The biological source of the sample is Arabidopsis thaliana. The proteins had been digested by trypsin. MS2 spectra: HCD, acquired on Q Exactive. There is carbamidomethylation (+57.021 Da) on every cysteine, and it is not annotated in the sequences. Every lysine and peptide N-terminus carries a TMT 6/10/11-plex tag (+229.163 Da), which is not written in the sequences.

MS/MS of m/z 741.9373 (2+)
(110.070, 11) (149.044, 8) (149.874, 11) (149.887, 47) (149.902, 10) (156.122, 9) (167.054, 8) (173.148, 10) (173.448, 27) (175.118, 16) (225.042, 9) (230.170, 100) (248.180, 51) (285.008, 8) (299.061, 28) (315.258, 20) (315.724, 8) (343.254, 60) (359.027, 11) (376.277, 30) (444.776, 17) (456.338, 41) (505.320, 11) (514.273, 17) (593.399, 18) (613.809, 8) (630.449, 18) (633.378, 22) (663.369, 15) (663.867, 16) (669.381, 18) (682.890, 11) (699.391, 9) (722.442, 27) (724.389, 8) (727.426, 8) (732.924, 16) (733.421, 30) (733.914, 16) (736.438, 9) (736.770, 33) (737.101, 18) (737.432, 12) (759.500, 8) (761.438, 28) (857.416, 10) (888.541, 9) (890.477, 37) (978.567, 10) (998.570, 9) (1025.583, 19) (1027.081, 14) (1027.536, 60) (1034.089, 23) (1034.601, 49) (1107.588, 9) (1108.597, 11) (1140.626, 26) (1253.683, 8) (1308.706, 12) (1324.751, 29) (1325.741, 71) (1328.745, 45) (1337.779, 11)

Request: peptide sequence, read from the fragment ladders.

The 2+ precursor ion, m/z 741.9373, has neutral mass 1481.860 Da.

For the y series, read from the C-terminus and start from water plus a proton (19.018):
y1 376.277: +357.259 = K(+229.16)
y2 505.320: +129.043 = E
y3 633.378: +128.058 = Q
y4 761.438: +128.060 = Q
y5 890.477: +129.039 = E
y6 1027.536: +137.059 = H
y7 1140.626: +113.090 = L/I
End of the y ladder to MH+: 342.24 = L/I with the terminal +229.16

The b series is read from the N-terminus and starts from a proton (1.007):
b1 343.254: +342.247 = L/I with the terminal +229.16
b2 456.338: +113.084 = L/I
b3 593.399: +137.061 = H
b4 722.442: +129.043 = E
b6 978.567: +256.125 = tentatively Q + Q
The last b ion falls 486.29 short of MH+ minus water, which corresponds to perhaps E + K(+229.16) (order unknown)

The sequence assigned to this spectrum is LLHEQQEK, and its computed mass is 1481.861 Da. The masses do not tell L from I, so that choice is not read from the ladders.

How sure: 99%
Explained peaks:
376.277: y1
505.320: y2
633.378: y3
761.438: y4
890.477: y5
1027.536: y6
514.273: y6(2+)
1140.626: y7
343.254: b1
456.338: b2
593.399: b3
722.442: b4
978.567: b6
315.258: a1
733.421: parent-NH3(2+)
110.070: Imm-H
230.170: whole tag